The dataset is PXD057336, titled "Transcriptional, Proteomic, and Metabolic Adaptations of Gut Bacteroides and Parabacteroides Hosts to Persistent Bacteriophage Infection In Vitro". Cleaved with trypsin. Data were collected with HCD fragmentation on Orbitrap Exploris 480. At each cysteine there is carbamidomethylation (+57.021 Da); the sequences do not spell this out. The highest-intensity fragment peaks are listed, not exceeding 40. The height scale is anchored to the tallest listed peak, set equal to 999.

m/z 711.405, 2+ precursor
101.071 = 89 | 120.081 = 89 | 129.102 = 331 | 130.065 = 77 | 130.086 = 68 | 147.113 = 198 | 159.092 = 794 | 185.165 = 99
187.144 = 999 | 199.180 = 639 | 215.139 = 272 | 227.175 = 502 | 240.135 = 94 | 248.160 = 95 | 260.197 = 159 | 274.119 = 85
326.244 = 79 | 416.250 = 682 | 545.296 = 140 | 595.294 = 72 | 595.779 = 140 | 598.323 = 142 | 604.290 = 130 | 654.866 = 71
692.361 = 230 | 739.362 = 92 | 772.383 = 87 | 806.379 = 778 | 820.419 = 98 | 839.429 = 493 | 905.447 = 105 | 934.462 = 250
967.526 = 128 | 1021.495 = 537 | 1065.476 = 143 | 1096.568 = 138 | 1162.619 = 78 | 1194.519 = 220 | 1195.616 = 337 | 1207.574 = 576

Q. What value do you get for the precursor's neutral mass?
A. 1420.795 Da [(m/z − 1.00728) × 2].

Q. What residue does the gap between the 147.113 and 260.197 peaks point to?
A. The step is 113.084; leucine or isoleucine (L/I) has residue mass 113.084 and matches it.

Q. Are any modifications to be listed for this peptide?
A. No reportable modification.

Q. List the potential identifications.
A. IIVEKPFGYDLK
ID confidence: 99%

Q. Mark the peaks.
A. 120.081 imm. F, 129.102 y1-H2O, 130.086 y1-NH3, 147.113 y1, 199.180 a2, 227.175 b2, 260.197 y2, 326.244 b3, 598.323 y10++, 654.866 y11++, 839.429 y7, 967.526 y8, 1096.568 y9, 1162.619 b10
Apparently also in the isolation window: IIECVPNFSEGR [z=2] - 806.379 y7, 905.447 y8, 1065.476 y9, 1194.519 y10